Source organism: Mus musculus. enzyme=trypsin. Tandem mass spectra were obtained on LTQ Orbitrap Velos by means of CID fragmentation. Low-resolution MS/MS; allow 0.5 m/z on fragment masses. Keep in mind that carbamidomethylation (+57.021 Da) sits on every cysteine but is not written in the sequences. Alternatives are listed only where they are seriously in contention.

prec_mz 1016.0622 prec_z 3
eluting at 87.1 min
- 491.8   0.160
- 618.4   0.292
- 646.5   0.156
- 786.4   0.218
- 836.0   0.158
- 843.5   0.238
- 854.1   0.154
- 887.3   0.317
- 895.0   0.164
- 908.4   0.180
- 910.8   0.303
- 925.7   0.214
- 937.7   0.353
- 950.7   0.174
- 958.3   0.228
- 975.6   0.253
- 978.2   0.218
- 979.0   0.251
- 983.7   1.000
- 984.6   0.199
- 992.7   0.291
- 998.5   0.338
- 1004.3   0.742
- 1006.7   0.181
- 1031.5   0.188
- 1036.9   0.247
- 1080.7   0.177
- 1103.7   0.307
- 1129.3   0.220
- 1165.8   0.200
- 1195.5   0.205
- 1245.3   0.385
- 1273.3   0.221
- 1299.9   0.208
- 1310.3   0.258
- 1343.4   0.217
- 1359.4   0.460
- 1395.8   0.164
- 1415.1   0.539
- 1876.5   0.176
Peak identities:
mz,ion
646.5,y6
786.4,y14++
843.5,y15++
887.3,y16++
1129.3,y20++
1359.4,y24++
854.1,b15++
975.6,b17++
979.0,y18-H3PO4++
1036.9,y19-H3PO4++
1195.5,y22-H3PO4++
1310.3,y24-H3PO4++
1343.4,b12-H2O
983.7,p-H3PO4+++
First choice: VTETEDDSDS[Phospho]DSDDDEDDVHVTIGDIK
Confidence in the match: 0.60
Alternatives: VTETEDDSDSDS[Phospho]DDDEDDVHVTIGDIK 0.15; VTETEDDS[Phospho]DSDSDDDEDDVHVTIGDIK 0.05
Measured neutral mass: 3045.165 Da